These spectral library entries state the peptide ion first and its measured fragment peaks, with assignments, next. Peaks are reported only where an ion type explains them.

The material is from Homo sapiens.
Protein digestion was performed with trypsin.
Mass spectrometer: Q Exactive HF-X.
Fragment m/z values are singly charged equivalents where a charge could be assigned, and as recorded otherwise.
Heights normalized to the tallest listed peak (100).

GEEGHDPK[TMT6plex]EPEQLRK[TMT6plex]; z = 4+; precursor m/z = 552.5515
101.071	2	imm Q
102.055	6	imm E
110.071	20	imm H
159.076	12	a2
167.093	2	internal GH-CO
187.071	9	b2
195.088	3	internal GH
230.170	20	intact tag
253.093	7	internal HD
310.114	3	internal GHD
376.276	10	y1
439.157	2	internal EGHD
584.361	5	internal PK[TMT6plex]E
625.221	4	b6
773.521	4	y4
982.590	2	y6-NH3
999.615	18	y6
1485.917	2	y8
1565.947	4	y9-NH3
1582.969	100	y9
1697.996	20	y10
1835.054	12	y11
1892.075	15	y12
2003.106	7	y13-H2O
2021.120	7	y13
2132.155	3	y14-H2O
Chance of being right: 99%

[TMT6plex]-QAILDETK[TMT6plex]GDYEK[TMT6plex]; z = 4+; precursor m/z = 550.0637
102.055	11	imm E
136.076	45	imm Y
230.170	100	intact tag
358.229	14	b1
376.276	59	y1
429.266	44	b2
505.317	24	y2
514.355	12	a3
542.350	39	b3
655.435	6	b4
668.382	11	y3
770.462	9	b5
840.432	7	y5
1197.688	10	y6
1298.736	13	y7
1427.777	8	y8
1542.805	12	y9
Chance of being right: 99%